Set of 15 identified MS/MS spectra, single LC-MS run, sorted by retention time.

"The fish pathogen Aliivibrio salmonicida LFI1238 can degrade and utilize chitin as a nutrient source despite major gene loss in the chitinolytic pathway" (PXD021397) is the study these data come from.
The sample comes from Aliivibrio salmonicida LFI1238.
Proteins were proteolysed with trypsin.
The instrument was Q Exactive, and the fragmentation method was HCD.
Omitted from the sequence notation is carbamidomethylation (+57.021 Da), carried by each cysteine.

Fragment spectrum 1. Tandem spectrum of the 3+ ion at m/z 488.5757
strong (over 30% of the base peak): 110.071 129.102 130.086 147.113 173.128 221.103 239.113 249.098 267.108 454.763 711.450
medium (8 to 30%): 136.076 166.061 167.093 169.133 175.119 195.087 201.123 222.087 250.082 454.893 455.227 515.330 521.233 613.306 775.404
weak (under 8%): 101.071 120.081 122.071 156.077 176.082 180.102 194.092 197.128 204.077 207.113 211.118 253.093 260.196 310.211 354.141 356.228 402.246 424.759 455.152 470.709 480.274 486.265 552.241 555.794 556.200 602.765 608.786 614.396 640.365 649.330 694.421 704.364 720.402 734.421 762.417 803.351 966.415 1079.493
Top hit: THDSDSRLEYLK, probability 0.99
Assigned peaks: y_1 147.113, y_2 260.196, y_7^2 454.763, y_9^2 555.794, y_10^2 613.306, y_11^3 454.893, b_2 239.113, b_3 354.141, b_5 556.200, b_9^2 521.233, b_10^2 602.765, y_1-18 129.102, y_1-17 130.086, y_6-18^2 402.246, b_2-18 221.103, a_2 211.118, HDSD internal 455.152, SRLE internal 486.265, imm H 110.071, imm Y 136.076, y_11^3 isotope 455.227

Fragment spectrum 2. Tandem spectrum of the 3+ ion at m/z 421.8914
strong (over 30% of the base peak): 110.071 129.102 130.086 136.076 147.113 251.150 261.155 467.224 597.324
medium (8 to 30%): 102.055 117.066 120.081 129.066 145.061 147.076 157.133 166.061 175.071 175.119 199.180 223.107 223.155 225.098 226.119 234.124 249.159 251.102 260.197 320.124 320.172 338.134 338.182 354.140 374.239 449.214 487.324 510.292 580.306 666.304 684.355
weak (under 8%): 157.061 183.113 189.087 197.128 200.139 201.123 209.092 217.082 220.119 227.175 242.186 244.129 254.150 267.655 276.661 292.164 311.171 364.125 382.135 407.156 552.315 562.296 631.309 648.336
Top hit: LHSELSSSYLK, probability 0.99
Assigned peaks: y_1 147.113, y_2 260.197, y_4 510.292, y_5 597.324, y_6 684.355, b_2 251.150, b_3 338.182, b_4 467.224, b_5 580.306, y_1-18 129.102, y_1-17 130.086, y_2-18 242.186, b_3-18 320.172, b_4-18 449.214, b_5-18 562.296, a_2 223.155, a_5 552.315, SS-28 internal 147.076, SS-18 internal 157.061, SS internal 175.071, LS-18 internal 183.113, SE-28 internal 189.087, LS internal 201.123, SE internal 217.082, SY-28 internal 223.107, HS internal 225.098, SY internal 251.102, SSY-18 internal 320.124, SSY internal 338.134, HSE internal 354.140, imm E 102.055, imm H 110.071, imm Y 136.076

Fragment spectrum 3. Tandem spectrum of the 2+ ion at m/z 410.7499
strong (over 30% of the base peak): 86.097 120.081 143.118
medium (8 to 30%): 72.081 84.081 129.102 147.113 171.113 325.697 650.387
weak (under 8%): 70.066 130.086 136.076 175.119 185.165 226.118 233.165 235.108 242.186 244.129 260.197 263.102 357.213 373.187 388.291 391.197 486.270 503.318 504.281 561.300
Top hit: GLFDKIK, probability 0.99
Assigned peaks: y_1 147.113, y_2 260.197, y_3 388.291, y_4 503.318, y_5 650.387, y_5^2 325.697, b_2 171.113, b_5 561.300, y_1-18 129.102, y_1-17 130.086, y_2-18 242.186, a_2 143.118, FD-28 internal 235.108, DK internal 244.129, FD internal 263.102, DKI internal 357.213, FDK internal 391.197, LFDK internal 504.281, imm K-17 84.081, imm L/I 86.097, imm F 120.081

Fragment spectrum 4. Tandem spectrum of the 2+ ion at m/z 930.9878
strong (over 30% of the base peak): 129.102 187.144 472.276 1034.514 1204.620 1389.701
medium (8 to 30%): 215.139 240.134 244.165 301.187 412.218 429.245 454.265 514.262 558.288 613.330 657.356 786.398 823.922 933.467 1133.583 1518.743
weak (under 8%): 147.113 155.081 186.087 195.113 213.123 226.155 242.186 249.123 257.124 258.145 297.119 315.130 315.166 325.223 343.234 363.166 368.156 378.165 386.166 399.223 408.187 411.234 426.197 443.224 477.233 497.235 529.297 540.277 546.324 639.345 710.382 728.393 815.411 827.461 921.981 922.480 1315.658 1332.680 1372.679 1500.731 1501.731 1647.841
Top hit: TLKEGQAVTFEVEQGPK, probability 0.99
Assigned peaks: y_1 147.113, y_2 244.165, y_3 301.187, y_4 429.245, y_5 558.288, y_7 786.398, y_8 933.467, y_9 1034.514, y_10 1133.583, y_12 1332.680, y_13 1389.701, y_14 1518.743, y_15^2 823.922, b_2 215.139, b_3 343.234, b_4 472.276, b_5 529.297, b_6 657.356, b_7 728.393, b_8 827.461, b_11 1204.620, y_1-18 129.102, y_2-18 226.155, y_4-18 411.234, y_4-17 412.218, y_5-18 540.277, y_12-17 1315.658, y_13-17 1372.679, y_14-18 1500.731, y_15-17^2 815.411, b_3-18 325.223, b_4-18 454.265, b_6-18 639.345, b_7-18 710.382, a_2 187.144, prec-18^2 921.981, prec-17^2 922.480, GP internal 155.081, GQ internal 186.087, KE-18 internal 240.134, LK internal 242.186, TF internal 249.123, GQA internal 257.124, KE internal 258.145, EGQ-18 internal 297.119, EGQ internal 315.130, KEG internal 315.166, TFE internal 378.165, EGQA internal 386.166, KEGQ internal 443.224, VTFE internal 477.233, y_14-18 isotope 1501.731

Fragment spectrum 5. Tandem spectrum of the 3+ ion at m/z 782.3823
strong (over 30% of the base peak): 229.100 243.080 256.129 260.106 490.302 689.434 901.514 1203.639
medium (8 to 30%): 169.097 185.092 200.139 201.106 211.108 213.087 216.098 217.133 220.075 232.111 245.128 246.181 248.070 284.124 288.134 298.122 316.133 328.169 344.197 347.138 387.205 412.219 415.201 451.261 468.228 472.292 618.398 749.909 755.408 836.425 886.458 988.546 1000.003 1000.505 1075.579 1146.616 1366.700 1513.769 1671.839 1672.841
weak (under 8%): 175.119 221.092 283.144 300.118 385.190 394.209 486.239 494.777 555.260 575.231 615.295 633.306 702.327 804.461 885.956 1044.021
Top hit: VCSPMVGTFYGASSPDAKPFVK, probability 0.99
Assigned peaks: y_2 246.181, y_4 490.302, y_5 618.398, y_6 689.434, y_7 804.461, y_8 901.514, y_8^2 451.261, y_9 988.546, y_9^2 494.777, y_10 1075.579, y_11 1146.616, y_12 1203.639, y_13 1366.700, y_14 1513.769, y_16 1671.839, y_16^2 836.425, y_17^2 885.956, y_19^2 1000.003, b_2 260.106, b_3 347.138, b_5 575.231, y_4-18 472.292, a_2 232.111, SP internal 185.092, AK internal 200.139, PM-28 internal 201.106, PD internal 213.087, GAS internal 216.098, PF-28 internal 217.133, CS-28 internal 220.075, YG internal 221.092, PM internal 229.100, PF internal 245.128, CS internal 248.070, PDA internal 284.124, SPM-18 internal 298.122, SPD internal 300.118, SPM internal 316.133, PMV internal 328.169, PFV internal 344.197, PMVG internal 385.190, PDAK internal 412.219, SPMV internal 415.201, PMVGT internal 486.239, PMVGTF internal 633.306, y_17^2 isotope 886.458, y_19^2 isotope 1000.505, y_16 isotope 1672.841

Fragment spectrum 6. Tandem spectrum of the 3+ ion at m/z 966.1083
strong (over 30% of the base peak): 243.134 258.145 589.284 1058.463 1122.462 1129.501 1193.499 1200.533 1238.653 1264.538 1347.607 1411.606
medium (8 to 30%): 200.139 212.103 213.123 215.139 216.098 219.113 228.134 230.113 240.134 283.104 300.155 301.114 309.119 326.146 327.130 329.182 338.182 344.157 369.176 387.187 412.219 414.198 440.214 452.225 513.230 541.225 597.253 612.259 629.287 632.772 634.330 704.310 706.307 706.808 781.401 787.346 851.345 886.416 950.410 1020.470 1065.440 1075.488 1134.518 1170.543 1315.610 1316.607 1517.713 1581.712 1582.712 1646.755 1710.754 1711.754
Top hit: SGLEGNATQTNIEGIFAAGDVM[Oxidation]DHNYR, probability 0.99
Assigned peaks: y_2 338.182, y_3 452.225, y_4 589.284, y_5 704.310, y_6 851.345, y_7 950.410, y_8 1065.440, y_9 1122.462, y_10 1193.499, y_10^2 597.253, y_11 1264.538, y_11^2 632.772, y_12 1411.606, y_12^2 706.307, y_14 1581.712, y_15 1710.754, y_20^2 1134.518, b_3 258.145, b_4 387.187, b_7 629.287, b_13 1315.610, y_6-64 787.346, y_7-64 886.416, y_9-64 1058.463, y_10-64 1129.501, y_11-64 1200.533, y_12-64 1347.607, y_14-64 1517.713, y_15-64 1646.755, y_19-17^2 1075.488, b_3-18 240.134, b_4-18 369.176, b_6-17 541.225, b_7-17 612.259, NI-28 internal 200.139, TQ-18 internal 212.103, LE-28 internal 215.139, TN internal 216.098, FA internal 219.113, NI internal 228.134, TQ internal 230.113, LE internal 243.134, EGN-18 internal 283.104, GLE internal 300.155, EGN internal 301.114, QTN-18 internal 326.146, TNI internal 329.182, QTN internal 344.157, LEGN internal 414.198, y_12^2 isotope 706.808, b_13 isotope 1316.607, y_14 isotope 1582.712, y_15 isotope 1711.754

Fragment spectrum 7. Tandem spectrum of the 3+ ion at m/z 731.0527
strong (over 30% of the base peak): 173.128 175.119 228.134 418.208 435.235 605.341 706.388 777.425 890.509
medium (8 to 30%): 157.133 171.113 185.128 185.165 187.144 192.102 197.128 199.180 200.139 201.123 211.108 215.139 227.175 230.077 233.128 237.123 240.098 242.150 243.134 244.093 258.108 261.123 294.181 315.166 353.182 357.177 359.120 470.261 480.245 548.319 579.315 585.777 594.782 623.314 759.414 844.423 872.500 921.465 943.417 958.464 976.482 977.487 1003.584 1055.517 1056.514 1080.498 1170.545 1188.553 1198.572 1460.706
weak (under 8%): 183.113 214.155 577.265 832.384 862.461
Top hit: VQELKDMNETILATGLPYR, probability 0.99
Assigned peaks: y_1 175.119, y_3 435.235, y_4 548.319, y_5 605.341, y_6 706.388, y_7 777.425, y_8 890.509, y_9 1003.584, b_2 228.134, b_3 357.177, b_4 470.261, b_7 844.423, b_8 958.464, b_10 1188.553, b_10^2 594.782, y_3-17 418.208, y_7-18 759.414, y_8-18 872.500, b_2-17 211.108, b_10-18 1170.545, b_10-18^2 585.777, a_2 200.139, LA-28 internal 157.133, GL internal 171.113, LA internal 185.128, TI-28 internal 187.144, TI-18 internal 197.128, IL-28 internal 199.180, TI internal 215.139, IL internal 227.175, PY-28 internal 233.128, QE-18 internal 240.098, EL internal 243.134, NE internal 244.093, QE internal 258.108, PY internal 261.123

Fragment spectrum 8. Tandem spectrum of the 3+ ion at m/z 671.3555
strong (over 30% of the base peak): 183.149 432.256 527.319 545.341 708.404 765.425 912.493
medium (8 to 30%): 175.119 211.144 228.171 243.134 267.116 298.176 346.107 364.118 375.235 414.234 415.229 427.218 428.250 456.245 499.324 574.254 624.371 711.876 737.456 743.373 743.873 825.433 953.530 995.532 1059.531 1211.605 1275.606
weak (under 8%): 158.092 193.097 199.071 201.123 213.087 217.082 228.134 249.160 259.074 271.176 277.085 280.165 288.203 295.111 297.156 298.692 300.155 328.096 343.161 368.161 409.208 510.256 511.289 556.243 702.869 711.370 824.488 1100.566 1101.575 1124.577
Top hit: VKADIPLSEM[Oxidation]FGYIGSLR, probability 0.99
Assigned peaks: y_1 175.119, y_2 288.203, y_3 375.235, y_4 432.256, y_5 545.341, y_6 708.404, y_7 765.425, y_8 912.493, y_9 1059.531, y_11 1275.606, y_13^2 743.373, b_2 228.171, b_4 414.234, b_5 527.319, b_6 624.371, b_7 737.456, b_8 824.488, b_9 953.530, b_10 1100.566, y_1-17 158.092, y_2-17 271.176, y_4-17 415.229, y_9-64 995.532, y_10-64 1124.577, y_11-64 1211.605, y_13-64^2 711.370, b_2-17 211.144, a_5 499.324, SE-18 internal 199.071, LS internal 201.123, SE internal 217.082, EM[Oxidation]-18 internal 259.074, M[Oxidation]F-28 internal 267.116, EM[Oxidation] internal 277.085, PLS-18 internal 280.165, M[Oxidation]F internal 295.111, PLS internal 298.176, ADI internal 300.155, SEM[Oxidation]-18 internal 346.107, SEM[Oxidation] internal 364.118, FGY internal 368.161, PLSE internal 427.218, KADI internal 428.250, PLSEM[Oxidation] internal 574.254, y_13^2 isotope 743.873, b_10 isotope 1101.575

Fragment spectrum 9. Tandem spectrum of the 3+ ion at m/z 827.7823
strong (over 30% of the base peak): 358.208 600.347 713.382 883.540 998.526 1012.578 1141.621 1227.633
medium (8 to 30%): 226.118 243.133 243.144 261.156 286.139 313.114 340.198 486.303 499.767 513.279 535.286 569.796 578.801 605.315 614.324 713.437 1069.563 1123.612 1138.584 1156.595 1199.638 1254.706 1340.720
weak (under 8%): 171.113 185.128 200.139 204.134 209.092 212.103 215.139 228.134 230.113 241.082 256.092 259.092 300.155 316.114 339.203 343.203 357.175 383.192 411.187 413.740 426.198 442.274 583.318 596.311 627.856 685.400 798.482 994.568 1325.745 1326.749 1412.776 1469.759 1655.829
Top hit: AGRIDTVLGDASALEEGLLNKPGGK, probability 0.99
Assigned peaks: y_2 204.134, y_3 261.156, y_4 358.208, y_5 486.303, y_6 600.347, y_7 713.437, y_9 883.540, y_9^2 442.274, y_10 1012.578, y_11 1141.621, y_12 1254.706, y_12^2 627.856, y_13 1325.745, y_14 1412.776, b_5 513.279, b_6 614.324, b_8^2 413.740, b_10 998.526, b_10^2 499.767, b_11 1069.563, b_11^2 535.286, b_12 1156.595, b_12^2 578.801, b_13 1227.633, b_14 1340.720, b_15 1469.759, b_17 1655.829, y_3-18 243.144, y_4-18 340.198, y_6-17 583.318, y_10-18 994.568, y_11-18 1123.612, b_6-18 596.311, b_12-18 1138.584, b_12-18^2 569.796, b_13-18^2 605.315, a_13 1199.638, LG internal 171.113, AL internal 185.128, LN-28 internal 200.139, PGG internal 212.103, LE-28 internal 215.139, LN internal 228.134, ASA internal 230.113, EE-18 internal 241.082, LE internal 243.133, EE internal 259.092, LGD internal 286.139, EGL internal 300.155, EEG internal 316.114, LGDA internal 357.175, y_13 isotope 1326.749

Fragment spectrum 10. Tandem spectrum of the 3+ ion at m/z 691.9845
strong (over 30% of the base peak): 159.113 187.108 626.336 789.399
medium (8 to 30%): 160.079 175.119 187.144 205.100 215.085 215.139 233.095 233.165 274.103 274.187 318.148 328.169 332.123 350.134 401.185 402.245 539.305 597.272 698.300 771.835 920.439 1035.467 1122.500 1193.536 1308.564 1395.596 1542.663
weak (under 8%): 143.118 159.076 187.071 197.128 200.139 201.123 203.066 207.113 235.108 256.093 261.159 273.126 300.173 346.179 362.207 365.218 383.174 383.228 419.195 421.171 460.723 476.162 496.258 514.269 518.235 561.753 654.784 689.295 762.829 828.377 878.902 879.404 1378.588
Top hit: SVMTLFSDASDMYSHQVR, probability 0.99
Assigned peaks: y_1 175.119, y_2 274.187, y_3 402.245, y_4 539.305, y_5 626.336, y_6 789.399, y_7 920.439, y_7^2 460.723, y_8 1035.467, y_8^2 518.235, y_9 1122.500, y_9^2 561.753, y_10 1193.536, y_10^2 597.272, y_11 1308.564, y_11^2 654.784, y_12 1395.596, y_12^2 698.300, y_13 1542.663, y_13^2 771.835, y_14^2 828.377, y_15^2 878.902, b_2 187.108, b_3 318.148, b_4 419.195, y_12-18^2 689.295, y_13-18^2 762.829, b_4-18 401.185, b_5-18 514.269, a_2 159.113, AS internal 159.076, DA internal 187.071, TL-28 internal 187.144, TL-18 internal 197.128, SD internal 203.066, MT-28 internal 205.100, FS-28 internal 207.113, MT-18 internal 215.085, TL internal 215.139, MT internal 233.095, LF-28 internal 233.165, FS internal 235.108, SDA-18 internal 256.093, LF internal 261.159, SDA internal 274.103, MTL-18 internal 328.169, FSD-18 internal 332.123, MTL internal 346.179, FSD internal 350.134, TLF internal 362.207, FSDA internal 421.171, y_15^2 isotope 879.404

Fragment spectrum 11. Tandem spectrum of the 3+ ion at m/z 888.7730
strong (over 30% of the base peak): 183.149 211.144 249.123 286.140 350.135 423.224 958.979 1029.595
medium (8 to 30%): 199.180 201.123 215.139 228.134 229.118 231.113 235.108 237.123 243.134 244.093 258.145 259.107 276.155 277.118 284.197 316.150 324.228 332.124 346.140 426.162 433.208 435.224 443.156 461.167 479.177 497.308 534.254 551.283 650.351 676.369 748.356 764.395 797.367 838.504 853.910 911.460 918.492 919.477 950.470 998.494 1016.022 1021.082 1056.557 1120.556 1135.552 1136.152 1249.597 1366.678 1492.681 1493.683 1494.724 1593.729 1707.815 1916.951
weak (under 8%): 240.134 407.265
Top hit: GVEFSDIPLLTNENHSFNVQFEK, probability 0.99
Assigned peaks: y_2 276.155, y_3 423.224, y_4 551.283, y_5 650.351, y_6 764.395, y_7 911.460, y_8 998.494, y_9 1135.552, y_10 1249.597, y_12 1492.681, y_13 1593.729, y_13^2 797.367, y_14^2 853.910, y_16 1916.951, y_16^2 958.979, b_3 286.140, b_4 433.208, b_7 748.356, y_4-17 534.254, y_16-17^2 950.470, a_3 258.145, SDI internal 316.150, IPL internal 324.228, FSD-18 internal 332.124, FSD internal 350.135, EFSD internal 479.177, y_12 isotope 1493.683

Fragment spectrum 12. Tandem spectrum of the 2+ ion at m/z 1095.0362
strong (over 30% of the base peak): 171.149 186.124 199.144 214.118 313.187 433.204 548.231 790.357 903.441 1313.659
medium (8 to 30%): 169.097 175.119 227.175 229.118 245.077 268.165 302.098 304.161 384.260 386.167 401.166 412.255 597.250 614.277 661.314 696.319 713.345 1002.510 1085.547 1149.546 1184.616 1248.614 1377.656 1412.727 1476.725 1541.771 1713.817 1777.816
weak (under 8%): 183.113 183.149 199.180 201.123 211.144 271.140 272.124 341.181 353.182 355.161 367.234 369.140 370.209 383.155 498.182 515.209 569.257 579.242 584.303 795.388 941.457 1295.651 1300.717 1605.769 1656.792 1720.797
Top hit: VVNVGDEVEVM[Oxidation]VLEIDEER, probability 0.99
Assigned peaks: y_1 175.119, y_2 304.161, y_3 433.204, y_4 548.231, y_5 661.314, y_6 790.357, y_7 903.441, y_8 1002.510, y_9 1149.546, y_10 1248.614, y_11 1377.656, y_12 1476.725, y_13 1605.769, y_14 1720.797, y_15 1777.816, b_2 199.144, b_3 313.187, b_4 412.255, b_6 584.303, b_7 713.345, b_9 941.457, y_9-64 1085.547, y_10-64 1184.616, y_11-64 1313.659, y_12-64 1412.727, y_13-64 1541.771, y_14-64 1656.792, y_15-64 1713.817, b_7-17 696.319, b_8-17 795.388, a_2 171.149, a_4 384.260, VN-28 internal 186.124, EV-28 internal 201.123, VN internal 214.118, EV internal 229.118, DE internal 245.077, NVG internal 271.140, VGD internal 272.124, GDE internal 302.098, VNVG internal 370.209, NVGD internal 386.167, VGDE internal 401.166

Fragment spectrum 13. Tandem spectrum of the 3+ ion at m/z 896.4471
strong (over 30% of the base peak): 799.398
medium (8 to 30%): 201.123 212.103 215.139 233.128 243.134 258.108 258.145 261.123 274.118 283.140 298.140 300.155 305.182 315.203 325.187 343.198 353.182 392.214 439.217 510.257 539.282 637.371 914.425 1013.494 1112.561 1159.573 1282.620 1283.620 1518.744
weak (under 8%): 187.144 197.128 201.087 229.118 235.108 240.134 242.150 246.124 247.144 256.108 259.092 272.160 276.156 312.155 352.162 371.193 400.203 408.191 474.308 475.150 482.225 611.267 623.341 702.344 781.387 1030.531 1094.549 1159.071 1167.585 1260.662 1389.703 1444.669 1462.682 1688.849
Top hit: EAGLEEYIRENTGLVVDPYFSGTK, probability 0.99
Assigned peaks: y_3 305.182, y_4 392.214, y_5 539.282, y_6 702.344, y_7 799.398, y_7^2 400.203, y_8 914.425, y_9 1013.494, y_10 1112.561, y_19^2 1094.549, y_20^2 1159.071, b_2 201.087, b_3 258.108, b_4 371.193, b_13 1462.682, y_7-18 781.387, b_4-18 353.182, b_5-18 482.225, b_6-18 611.267, b_13-18 1444.669, a_4 343.198, LE-28 internal 215.139, PY-28 internal 233.128, FS internal 235.108, AGL internal 242.150, LE internal 243.134, EE internal 259.092, PY internal 261.123, TGL internal 272.160, GLE internal 300.155, VDP internal 312.155, PYF internal 408.191, y_20^2 isotope 1159.573
Likely interfering peptide: LSWSALDLTLQQKEFLADHVDAASDTVIAYEK, 4+, precursor 895.21. Ions: b_2 201.123, y_2 276.156, y_3 439.217, y_4 510.257, y_5 623.341, y_11 1167.585, y_12 1282.620, y_14 1518.744

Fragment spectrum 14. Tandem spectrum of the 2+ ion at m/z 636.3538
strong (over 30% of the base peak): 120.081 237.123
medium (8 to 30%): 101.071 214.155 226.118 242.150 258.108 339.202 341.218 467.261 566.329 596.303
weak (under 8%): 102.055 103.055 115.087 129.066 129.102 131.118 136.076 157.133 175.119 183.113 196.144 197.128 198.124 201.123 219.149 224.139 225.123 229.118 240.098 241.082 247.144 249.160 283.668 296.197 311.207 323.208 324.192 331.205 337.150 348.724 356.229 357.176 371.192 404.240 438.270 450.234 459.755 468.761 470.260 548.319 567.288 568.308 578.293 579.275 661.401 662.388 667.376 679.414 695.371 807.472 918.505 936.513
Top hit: QIVPQLQEVFA, probability 0.99
Assigned peaks: y_2 237.123, b_2 242.150, b_3 341.218, b_4 438.270, b_5 566.329, b_6 679.414, b_7 807.472, b_8 936.513, b_2-18 224.139, b_2-17 225.123, b_3-18 323.208, b_3-17 324.192, b_5-18 548.319, b_6-18 661.401, b_6-17 662.388, b_8-18 918.505, a_1 101.071, a_2 214.155, VP internal 197.128, PQ-28 internal 198.124, EV-28 internal 201.123, VF-28 internal 219.149, PQ internal 226.118, EV internal 229.118, QE-18 internal 240.098, VF internal 247.144, QE internal 258.108, PQL internal 339.202, QEV internal 357.176, LQE internal 371.192, PQLQ internal 467.261, LQEV internal 470.260, PQLQE internal 596.303, PQLQEV internal 695.371, imm E 102.055, imm F 120.081

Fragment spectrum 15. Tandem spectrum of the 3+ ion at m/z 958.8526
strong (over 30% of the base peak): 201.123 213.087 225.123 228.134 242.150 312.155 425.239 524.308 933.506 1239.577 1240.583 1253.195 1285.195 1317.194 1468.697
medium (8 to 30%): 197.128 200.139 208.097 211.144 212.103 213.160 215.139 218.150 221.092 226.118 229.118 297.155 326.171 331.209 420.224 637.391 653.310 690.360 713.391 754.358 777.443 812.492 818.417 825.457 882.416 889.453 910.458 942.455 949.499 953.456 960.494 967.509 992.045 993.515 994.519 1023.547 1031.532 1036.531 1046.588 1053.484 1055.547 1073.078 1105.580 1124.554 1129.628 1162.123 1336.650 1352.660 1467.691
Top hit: LQPDVLVILGDRFEALAAAQTAM[Oxidation]IM[Oxidation]R, probability 0.90
Assigned peaks: y_5 653.310, y_6 754.358, y_7 882.416, y_8 953.456, y_17^2 942.455, y_19^2 1055.547, y_24^2 1317.194, b_2 242.150, y_6-64 690.360, y_7-64 818.417, y_8-64 889.453, y_9-64 960.494, y_10-64 1031.532, y_17-64^2 910.458, y_19-64^2 1023.547, y_24-64^2 1285.195, b_2-17 225.123